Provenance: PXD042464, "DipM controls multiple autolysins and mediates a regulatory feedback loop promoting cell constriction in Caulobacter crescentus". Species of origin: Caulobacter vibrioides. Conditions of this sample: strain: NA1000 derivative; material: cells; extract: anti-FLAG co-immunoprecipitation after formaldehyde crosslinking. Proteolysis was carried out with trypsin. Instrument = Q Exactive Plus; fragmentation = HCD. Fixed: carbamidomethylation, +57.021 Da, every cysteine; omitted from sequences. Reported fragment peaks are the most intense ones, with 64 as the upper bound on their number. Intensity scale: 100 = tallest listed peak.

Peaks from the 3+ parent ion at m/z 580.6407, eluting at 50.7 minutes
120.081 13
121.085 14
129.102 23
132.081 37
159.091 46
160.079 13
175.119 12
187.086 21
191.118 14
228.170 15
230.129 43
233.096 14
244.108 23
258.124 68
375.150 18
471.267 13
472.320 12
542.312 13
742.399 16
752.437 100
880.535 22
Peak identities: 159.09 -> Imm-W; 175.12 -> y1+; 228.17 -> int(VK); 230.13 -> a2+; 244.11 -> int(GW); 258.12 -> b2+; 375.15 -> int(MGW); 471.27 -> y5+; 752.44 -> y8+; 880.54 -> y9+
Potential peptides:
1. AWEMGWVKPLAAGPAR - 90%
Modifications: none
Species: Caulobacter vibrioides
Observed mass: 1738.900 Da
Order not fixed by the main ion series: A1-W2, E3-V7, P9-A11, A12-A15